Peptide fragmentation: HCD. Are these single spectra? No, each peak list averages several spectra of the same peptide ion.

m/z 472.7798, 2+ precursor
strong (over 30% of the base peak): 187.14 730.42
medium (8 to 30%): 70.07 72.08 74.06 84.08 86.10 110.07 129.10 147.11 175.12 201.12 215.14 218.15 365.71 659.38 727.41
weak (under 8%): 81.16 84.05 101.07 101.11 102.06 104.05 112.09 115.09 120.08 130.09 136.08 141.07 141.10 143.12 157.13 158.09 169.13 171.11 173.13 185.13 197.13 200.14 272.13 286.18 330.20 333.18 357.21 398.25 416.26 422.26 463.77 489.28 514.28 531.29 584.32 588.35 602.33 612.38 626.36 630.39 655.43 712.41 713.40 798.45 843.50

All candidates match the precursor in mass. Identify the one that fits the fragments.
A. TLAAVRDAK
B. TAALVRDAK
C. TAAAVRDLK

TLAAVRDAK, choice A.

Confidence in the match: 0.99
Ion assignments: 187.14 -> a2, 730.42 -> y7, 215.14 -> b2, 86.10 -> imm L/I, 84.08 -> imm K-NH3, 129.10 -> y1-H2O, 218.15 -> y2, 201.12 -> y2-NH3, 147.11 -> y1, 659.38 -> y6, 72.08 -> imm V, 727.41 -> b7, 365.71 -> y7++, 74.06 -> a1, 130.09 -> y1-NH3, 422.26 -> y8++, 286.18 -> b3, 143.12 -> internal AV-CO, 588.35 -> y5, 398.25 -> internal AAVR, 333.18 -> y3, 712.41 -> y7-H2O, 713.40 -> y7-NH3, 489.28 -> y4, 200.14 -> y2-H2O, 112.09 -> imm R-NH3, 798.45 -> b8, 157.13 -> internal LA-CO, 101.11 -> imm K, 171.11 -> internal AV, 185.13 -> internal LA, 463.77 -> p-H2O++, 612.38 -> b6, 843.50 -> y8, 357.21 -> b4, 272.13 -> internal RD, 330.20 -> y6++, 197.13 -> b2-H2O